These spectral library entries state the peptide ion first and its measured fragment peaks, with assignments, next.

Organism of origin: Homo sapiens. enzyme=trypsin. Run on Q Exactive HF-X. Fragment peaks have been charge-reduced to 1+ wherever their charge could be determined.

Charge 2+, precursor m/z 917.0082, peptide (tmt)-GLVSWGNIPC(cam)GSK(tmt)
777.413 [100%] y5
1834.011 [72%]
230.170 [65%] intact tag
400.276 [37%] b2
499.344 [35%] b3
944.523 [27%]
586.376 [25%] b4
1056.604 [23%] b8
943.520 [22%] b7
372.281 [18%] a2
376.276 [18%] y1
773.417 [16%]
1061.561 [13%] y8
287.192 [13%] b1
520.329 [11%] y3
829.478 [10%] b6
471.349 [10%] a3
1028.608 [9%] a8
1678.898 [9%]
1334.672 [9%] y10
890.498 [8%] y6
110.071 [8%]
1675.888 [8%]
1816.987 [7%]
680.360 [7%] y4
927.493 [7%]
329.238 [6%]
343.254 [6%]
463.308 [6%] y2
1235.635 [6%]
1248.647 [6%]
744.462 [6%] a5
175.119 [6%]
1363.696 [5%]
568.366 [5%] b4-18
301.243 [4%]
188.160 [4%]
772.455 [4%] b5
176.160 [4%]
315.259 [4%]
619.283 [4%]
136.076 [4%]
173.150 [4%]
659.376 [4%]
186.153 [4%]
442.323 [3%]
558.382 [3%] a4
328.133 [3%]
248.181 [3%]
487.262 [3%]
456.237 [3%]
482.207 [3%]
245.095 [3%]
455.736 [3%]
698.393 [3%]
586.333 [3%]
623.295 [3%]
754.447 [3%] b5-18
120.081 [3%]
631.380 [2%]
155.082 [2%]
1004.539 [2%] y7
227.103 [2%]
899.498 [2%]
Est. probability: 99%

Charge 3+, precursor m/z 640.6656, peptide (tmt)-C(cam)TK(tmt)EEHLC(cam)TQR
1919.983 [100%] precursor
1763.859 [57%]
1215.747 [30%]
1215.654 [23%] a6
1279.746 [18%]
1243.650 [15%] b6
230.170 [11%] intact tag
175.119 [11%] y1
1744.834 [9%]
1106.591 [9%] b5
1901.961 [7%]
1875.956 [5%]
1516.766 [5%] b8
814.399 [5%] y6
110.071 [4%] imm. H
678.871 [3%] b7^2
1530.790 [3%] y10
1058.620 [3%]
1828.971 [3%]
1488.774 [2%] a8
943.442 [2%] y7
1198.719 [2%]
1671.852 [2%]
949.553 [2%] a4
539.803 [2%]
390.201 [2%] b1
1607.727 [2%]
977.551 [2%] b4
430.286 [2%]
1425.762 [2%]
1059.532 [2%]
1155.716 [2%]
157.133 [2%]
677.340 [2%] y5
112.050 [2%]
564.257 [2%] y4
158.092 [2%] y1-17
846.415 [2%]
1719.834 [1%]
1599.796 [1%] b9-18
491.247 [1%] b2
403.127 [1%]
155.126 [1%]
1125.637 [1%]
176.160 [1%]
362.207 [1%] a1
248.181 [1%]
631.868 [1%]
186.153 [1%]
424.757 [1%] b3^2
156.123 [1%]
404.226 [1%] y3
188.160 [1%]
586.812 [1%]
851.922 [1%]
173.150 [1%]
Est. probability: 99%